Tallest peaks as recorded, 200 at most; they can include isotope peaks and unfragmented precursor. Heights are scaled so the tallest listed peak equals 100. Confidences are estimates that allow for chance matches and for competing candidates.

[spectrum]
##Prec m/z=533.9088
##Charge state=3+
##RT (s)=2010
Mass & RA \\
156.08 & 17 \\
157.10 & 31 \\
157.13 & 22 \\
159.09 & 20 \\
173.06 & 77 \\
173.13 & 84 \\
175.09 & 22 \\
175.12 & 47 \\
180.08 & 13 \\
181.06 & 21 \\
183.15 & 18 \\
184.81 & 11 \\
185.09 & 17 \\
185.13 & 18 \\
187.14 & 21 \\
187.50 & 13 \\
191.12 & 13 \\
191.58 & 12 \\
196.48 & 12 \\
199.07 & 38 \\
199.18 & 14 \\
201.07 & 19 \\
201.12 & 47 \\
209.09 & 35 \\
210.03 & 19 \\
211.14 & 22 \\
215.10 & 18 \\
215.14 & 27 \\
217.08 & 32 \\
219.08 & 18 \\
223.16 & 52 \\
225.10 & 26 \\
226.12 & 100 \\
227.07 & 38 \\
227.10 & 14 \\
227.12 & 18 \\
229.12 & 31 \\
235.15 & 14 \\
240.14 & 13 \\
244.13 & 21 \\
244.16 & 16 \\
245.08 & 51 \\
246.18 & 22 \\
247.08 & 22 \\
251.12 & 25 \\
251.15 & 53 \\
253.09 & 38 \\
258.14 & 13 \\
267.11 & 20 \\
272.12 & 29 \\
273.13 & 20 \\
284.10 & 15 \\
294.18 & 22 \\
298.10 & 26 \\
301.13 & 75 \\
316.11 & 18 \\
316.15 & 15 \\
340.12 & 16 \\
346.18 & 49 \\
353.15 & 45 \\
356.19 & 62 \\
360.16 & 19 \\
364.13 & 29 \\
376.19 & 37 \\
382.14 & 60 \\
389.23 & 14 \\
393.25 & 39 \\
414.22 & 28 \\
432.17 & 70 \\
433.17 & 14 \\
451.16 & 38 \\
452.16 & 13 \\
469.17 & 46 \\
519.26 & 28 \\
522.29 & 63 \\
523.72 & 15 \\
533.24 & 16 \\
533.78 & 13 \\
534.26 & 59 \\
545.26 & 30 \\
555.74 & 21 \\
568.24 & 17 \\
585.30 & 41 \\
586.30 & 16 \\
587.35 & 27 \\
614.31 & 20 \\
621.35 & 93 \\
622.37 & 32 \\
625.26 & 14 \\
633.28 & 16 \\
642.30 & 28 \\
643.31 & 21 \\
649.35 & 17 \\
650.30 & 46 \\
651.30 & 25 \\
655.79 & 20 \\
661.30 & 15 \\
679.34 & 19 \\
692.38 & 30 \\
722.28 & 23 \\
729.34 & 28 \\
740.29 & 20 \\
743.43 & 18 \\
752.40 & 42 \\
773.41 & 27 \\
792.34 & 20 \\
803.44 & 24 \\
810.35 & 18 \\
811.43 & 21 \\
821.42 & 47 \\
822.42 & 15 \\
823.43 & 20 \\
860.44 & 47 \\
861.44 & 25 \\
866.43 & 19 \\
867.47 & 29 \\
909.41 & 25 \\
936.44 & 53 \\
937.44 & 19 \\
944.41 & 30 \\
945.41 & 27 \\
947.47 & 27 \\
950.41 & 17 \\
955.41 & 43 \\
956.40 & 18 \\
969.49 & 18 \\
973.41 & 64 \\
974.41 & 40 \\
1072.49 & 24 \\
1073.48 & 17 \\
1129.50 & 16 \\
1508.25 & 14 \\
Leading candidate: DGVEDHSPLMYHIS (prob. 99%)
Modified residues: none
Molecular formula: C69H102N18O24S
Precursor mass error: +0.7 ppm
Matched intensity: 13%
Bonds covered: 7 of 13
Protein: Inositol 1,4,5-trisphosphate-gated calcium channel ITPR3 (ITPR3, Q14573)
Peptide ends: one end was not made by the enzyme
Residues whose order the peaks leave open: D1-G2, E4-H6, P8-L9, H12-S14
What each peak is:
m/z 173.06: b2+
m/z 201.12: y2-H2O+
m/z 244.13: a3+
m/z 272.12: b3+
m/z 356.19: y3+
m/z 519.26: y4+
m/z 650.30: y5+
m/z 651.30: y5+ isotope
m/z 655.79: y11-H2O++
m/z 722.28: b7-H2O+
m/z 740.29: b7+
m/z 860.44: y7+
m/z 861.44: y7+ isotope
m/z 947.47: y8+

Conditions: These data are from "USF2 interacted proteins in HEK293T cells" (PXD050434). Biological source: Homo sapiens. USF2 was identified as a repressor of lysosomal genes, and this study seeks its co-repressor complex. GFP-tagged USF2 was overexpressed in HEK293T cells and pulled down with GFP-Trap beads, and the co-purified proteins were identified by LC-MS/MS. Conditions of this sample: strain: HEK293T; material: cells; genotype: overexpression of GFP-USF2; treatment: GFP-Trap pull-down (bait GFP-USF2); extract: GFP-Trap eluate. Peptides were generated by digestion with trypsin. Spectra were acquired by HCD fragmentation; the instrument was Orbitrap Exploris 240.